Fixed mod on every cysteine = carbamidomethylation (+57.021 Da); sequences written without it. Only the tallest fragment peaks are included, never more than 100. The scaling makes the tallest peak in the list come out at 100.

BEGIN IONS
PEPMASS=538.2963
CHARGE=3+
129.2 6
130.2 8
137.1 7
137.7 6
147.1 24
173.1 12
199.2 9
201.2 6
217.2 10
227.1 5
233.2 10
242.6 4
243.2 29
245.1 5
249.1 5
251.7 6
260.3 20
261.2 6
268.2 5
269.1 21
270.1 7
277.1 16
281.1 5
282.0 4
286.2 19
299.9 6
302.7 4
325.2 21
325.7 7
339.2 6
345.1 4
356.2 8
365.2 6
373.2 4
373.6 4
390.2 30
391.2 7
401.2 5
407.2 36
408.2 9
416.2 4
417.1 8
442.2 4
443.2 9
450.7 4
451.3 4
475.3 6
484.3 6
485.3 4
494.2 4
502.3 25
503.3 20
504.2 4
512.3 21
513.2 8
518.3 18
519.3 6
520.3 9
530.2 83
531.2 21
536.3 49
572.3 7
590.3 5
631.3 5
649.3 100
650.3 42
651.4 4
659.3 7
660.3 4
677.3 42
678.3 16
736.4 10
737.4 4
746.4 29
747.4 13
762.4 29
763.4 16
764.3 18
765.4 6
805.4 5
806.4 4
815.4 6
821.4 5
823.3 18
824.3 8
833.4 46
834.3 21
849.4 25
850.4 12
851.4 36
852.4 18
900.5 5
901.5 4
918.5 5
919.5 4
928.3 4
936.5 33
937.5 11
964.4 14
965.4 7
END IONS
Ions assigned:
147.1 y1 +K
260.3 y2 +I
407.2 y3 +F
536.3 y4 +E
649.3 y5 +I
325.2 y5^2+
762.4 y6 +L
849.4 y7 +S
936.5 y8 +S
286.2 b2 +ER
530.2 b4 +PF
764.3 b6 +FS
851.4 b7 +S
964.4 b8 +L
243.2 y2-17
390.2 y3-17
518.3 y4-18
512.3 b4-18
659.3 b5-18
746.4 b6-18
833.4 b7-18
502.3 a4
269.1 b2-17 or y4^2+
677.3 b5 or b11^2+
391.2 y3-17 M+1
408.2 y3 M+1
531.2 b4 M+1
650.3 y5 M+1
747.4 b6-18 M+1
763.4 y6 M+1
765.4 b6 M+1
834.3 b7-18 M+1
850.4 y7 M+1
852.4 b7 M+1
937.5 y8 M+1
965.4 b8 M+1
Rank 1: ERPFFSSLIEFIK
Confidence: very strong
Other contenders: none
PTMs: none
Chemical formula: C78H117N17O20
Calculated mass: 1611.8661 Da
Precursor mass error: +0.6 ppm
Intensity explained: 70%
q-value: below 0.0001
From protein: Nucleoside diphosphate kinase (ndk, Q116S1)

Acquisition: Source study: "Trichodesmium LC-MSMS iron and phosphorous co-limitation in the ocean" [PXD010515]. The biological source of the sample is Trichodesmium erythraeum IMS101. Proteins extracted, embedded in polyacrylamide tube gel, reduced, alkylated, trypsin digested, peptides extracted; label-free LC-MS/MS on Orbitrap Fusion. Sample details: strain: IMS101. Protein cleavage by trypsin. Instrument used: Orbitrap Fusion. Low-resolution MS/MS; allow 0.5 m/z on fragment masses.